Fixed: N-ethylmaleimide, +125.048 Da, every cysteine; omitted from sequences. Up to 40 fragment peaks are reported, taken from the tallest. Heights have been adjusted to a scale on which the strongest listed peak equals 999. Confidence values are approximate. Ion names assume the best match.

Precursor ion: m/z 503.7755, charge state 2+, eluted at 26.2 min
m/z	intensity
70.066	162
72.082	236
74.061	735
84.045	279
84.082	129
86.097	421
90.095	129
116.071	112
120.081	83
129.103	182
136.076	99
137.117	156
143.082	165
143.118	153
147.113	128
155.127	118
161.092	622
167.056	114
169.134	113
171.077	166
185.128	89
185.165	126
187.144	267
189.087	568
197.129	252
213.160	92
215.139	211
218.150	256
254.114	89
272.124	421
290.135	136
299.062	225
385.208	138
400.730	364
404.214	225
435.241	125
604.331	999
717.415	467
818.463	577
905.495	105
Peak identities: 147.113 [y1], 218.150 [y2], 404.214 [y4], 604.331 [y6], 717.415 [y7], 818.463 [y8], 905.495 [y9], 189.087 [b2], 290.135 [b3], 129.103 [y1-18], 400.730 [y8-18^2], 171.077 [b2-18], 272.124 [b3-18], 385.208 [b4-18], 74.061 [a1], 161.092 [a2], 185.165 [int. LV-28], 187.144 [int. TL-28], 197.129 [int. TL-18], 213.160 [int. LV], 215.139 [int. TL], 72.082 [imm(V)], 84.045 [imm(E-18)], 84.082 [imm(K-17)], 86.097 [imm(L/I)]
Likeliest peptide: TSTLVTGEAK
How sure: 0.99
PTMs: none | Mass error: +2.2 ppm | Bonds covered: 7 of 9 | Protein match: LD45607p (CG31879, Q7KTG0) | Protein's organism: Drosophila melanogaster | Neutral mass: 1005.536 Da

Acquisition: The sample under study is from Drosophila melanogaster. Proteolysis was carried out with trypsin. Acquired on Q Exactive Plus with HCD.